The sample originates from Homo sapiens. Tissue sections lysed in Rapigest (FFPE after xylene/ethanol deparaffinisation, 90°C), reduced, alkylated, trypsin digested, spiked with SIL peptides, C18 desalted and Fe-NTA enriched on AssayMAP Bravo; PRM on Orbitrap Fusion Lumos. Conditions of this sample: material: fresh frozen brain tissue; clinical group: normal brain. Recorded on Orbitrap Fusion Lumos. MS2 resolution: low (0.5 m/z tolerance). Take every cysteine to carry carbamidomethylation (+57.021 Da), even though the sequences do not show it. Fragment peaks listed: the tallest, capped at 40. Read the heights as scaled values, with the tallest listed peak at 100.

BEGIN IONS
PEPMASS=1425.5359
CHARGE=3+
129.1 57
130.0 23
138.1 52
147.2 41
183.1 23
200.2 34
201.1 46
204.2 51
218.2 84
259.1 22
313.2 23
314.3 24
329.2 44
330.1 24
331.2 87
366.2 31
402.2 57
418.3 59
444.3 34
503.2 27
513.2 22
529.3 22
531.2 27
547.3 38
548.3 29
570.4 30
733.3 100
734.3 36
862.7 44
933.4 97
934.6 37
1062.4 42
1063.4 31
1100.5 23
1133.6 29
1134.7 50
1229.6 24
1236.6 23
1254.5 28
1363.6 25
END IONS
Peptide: no confident match